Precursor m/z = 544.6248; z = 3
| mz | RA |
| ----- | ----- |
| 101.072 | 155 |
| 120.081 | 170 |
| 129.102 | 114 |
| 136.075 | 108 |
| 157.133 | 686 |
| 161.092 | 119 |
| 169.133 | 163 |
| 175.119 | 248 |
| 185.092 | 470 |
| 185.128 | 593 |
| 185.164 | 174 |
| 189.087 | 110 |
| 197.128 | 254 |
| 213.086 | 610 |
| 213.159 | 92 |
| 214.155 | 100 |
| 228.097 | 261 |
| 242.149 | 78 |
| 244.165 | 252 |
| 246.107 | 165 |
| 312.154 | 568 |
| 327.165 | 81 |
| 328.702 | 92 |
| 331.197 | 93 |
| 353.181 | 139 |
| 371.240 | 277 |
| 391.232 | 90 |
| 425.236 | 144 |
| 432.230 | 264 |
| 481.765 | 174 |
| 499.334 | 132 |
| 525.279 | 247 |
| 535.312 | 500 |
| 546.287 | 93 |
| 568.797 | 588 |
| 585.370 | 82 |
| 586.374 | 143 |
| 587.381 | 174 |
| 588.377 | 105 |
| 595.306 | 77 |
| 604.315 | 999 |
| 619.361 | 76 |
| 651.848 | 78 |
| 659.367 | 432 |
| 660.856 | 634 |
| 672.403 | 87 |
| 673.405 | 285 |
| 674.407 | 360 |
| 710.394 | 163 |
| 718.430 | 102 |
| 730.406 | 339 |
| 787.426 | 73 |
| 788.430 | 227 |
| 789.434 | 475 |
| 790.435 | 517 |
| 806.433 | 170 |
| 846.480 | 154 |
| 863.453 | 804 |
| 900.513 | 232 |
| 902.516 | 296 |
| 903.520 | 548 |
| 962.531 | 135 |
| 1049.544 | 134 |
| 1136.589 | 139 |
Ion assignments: y1+ (175.119), y3+ (371.240), y4+ (499.334), y5+ (659.367), y6+ (806.433), y7+ (863.453), y7++ (432.230), y8+ (962.531), y8++ (481.765), y9+ (1049.544), y9++ (525.279), y10+ (1136.589), y10++ (568.797), y11++ (604.315), y12++ (660.856), y13++ (710.394), b2+ (213.086), b3+ (312.154), b4+ (425.236), y11-H2O++ (595.306), y12-H2O++ (651.848), a2+ (185.092), int(LA-CO) (157.133), int(PV-CO) (169.133), int(LA) (185.128), int(VL-CO) (185.164), int(PV) (197.128), int(VL) (213.159), int(ASS-H2O) (228.097), int(ASS) (246.107), immonium F (120.081)
Best match: DPVLASSVGFC(cam)KPVR (0.99)
Mods: carbamidomethylation on C11; Chemical formula: C72H118N20O21S; Calculated monoisotopic mass: 1630.8501 Da; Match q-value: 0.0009; Precursor neutral mass: 1630.853 Da; Stretches of unproven order: D1-P2, P13-V14

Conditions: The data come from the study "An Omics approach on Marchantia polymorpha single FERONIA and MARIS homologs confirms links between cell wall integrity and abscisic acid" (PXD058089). Species of origin: Marchantia polymorpha. The digesting enzyme was trypsin. MS instrument: Q Exactive Plus | fragmentation: HCD.